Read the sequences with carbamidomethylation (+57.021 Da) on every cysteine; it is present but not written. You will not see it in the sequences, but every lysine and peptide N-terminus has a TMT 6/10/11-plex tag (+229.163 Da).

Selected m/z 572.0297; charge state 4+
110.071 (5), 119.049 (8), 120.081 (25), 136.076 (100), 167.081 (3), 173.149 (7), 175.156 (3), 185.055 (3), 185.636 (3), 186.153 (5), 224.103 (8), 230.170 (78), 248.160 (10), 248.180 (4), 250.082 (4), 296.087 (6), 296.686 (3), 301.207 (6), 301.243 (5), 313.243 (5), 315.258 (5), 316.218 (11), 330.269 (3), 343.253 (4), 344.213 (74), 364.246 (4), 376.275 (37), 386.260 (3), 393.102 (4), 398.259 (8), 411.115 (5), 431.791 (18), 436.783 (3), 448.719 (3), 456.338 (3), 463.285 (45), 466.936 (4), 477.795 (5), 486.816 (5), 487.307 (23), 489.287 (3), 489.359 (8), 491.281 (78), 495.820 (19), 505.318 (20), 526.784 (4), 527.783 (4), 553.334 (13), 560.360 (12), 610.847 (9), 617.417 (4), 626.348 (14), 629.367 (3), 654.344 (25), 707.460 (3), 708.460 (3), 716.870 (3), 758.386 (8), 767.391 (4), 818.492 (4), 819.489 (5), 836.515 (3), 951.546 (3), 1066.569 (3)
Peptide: NFYES(+79.97)DDDQKEK, 99%
Modified residues: phosphorylation on S5
Molecular formula: C88[13C]12H153N19[15N]3O36P
Bond coverage: 9 of 11
Protein: AP-3 complex subunit beta-1 (AP3B1, O00203)
Location: 272-283
Measured neutral mass: 2284.090 Da
Residues the ladder does not order: E4-D6
Fragment assignments: 376.275 [y1+]; 505.318 [y2+]; 431.791 [y3++]; 495.820 [y4++]; 553.334 [y5++]; 610.847 [y6++]; 344.213 [b1+]; 491.281 [b2+]; 654.344 [b3+]; 487.307 [y2-H2O+]; 486.816 [y4-H2O++]; 767.391 [y9-H3PO4++]; 316.218 [a1+]; 463.285 [a2+]; 626.348 [a3+]; 120.081 [immonium F]; 136.076 [immonium Y]; 230.170 [cleaved tag]

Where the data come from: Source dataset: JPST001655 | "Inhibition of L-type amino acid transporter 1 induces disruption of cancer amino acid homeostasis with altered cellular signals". The sample was obtained from Homo sapiens. Proteins were subjected to digestion with trypsin. The data come from Q Exactive.